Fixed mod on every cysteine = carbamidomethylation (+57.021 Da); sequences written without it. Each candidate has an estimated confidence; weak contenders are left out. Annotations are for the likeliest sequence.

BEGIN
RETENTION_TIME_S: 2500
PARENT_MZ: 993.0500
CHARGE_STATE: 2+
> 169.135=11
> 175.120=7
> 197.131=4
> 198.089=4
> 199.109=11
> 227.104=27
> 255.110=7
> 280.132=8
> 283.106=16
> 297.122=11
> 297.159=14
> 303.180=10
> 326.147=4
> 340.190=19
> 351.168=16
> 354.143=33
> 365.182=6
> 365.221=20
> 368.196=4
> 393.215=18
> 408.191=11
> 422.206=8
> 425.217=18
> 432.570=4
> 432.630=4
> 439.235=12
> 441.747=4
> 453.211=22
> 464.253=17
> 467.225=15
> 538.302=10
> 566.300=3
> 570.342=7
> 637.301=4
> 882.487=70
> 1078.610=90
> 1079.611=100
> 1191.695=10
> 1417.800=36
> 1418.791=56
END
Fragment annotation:
  175.12 y1
  297.16 internal-GAAP
  303.18 y3
  340.19 internal-PEL
  441.75 y10^2
  570.34 y6
  882.49 y10
  1078.61 y12
  1079.61 y12 isotope
  1191.70 y13
  1417.80 y15
Suggested sequence: (+42.01)-IVNGAAPELPVPTGGPAVGAR
Confidence: 90%
Modified residues: acetylation on the N-terminus | Elemental formula: C88H145N25O27 | Mass error: +5.7 ppm | Matched intensity: 49% | Bond coverage: 7 of 20 | Organism: Homo sapiens | Observed mass: 1984.085 Da | Order taken from the database: I1-A6, P7-E8, P10-V11, P12-G15, P16-V18, G19-A20

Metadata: Sampled organism(s): Homo sapiens. Note that fragmentation was by HCD.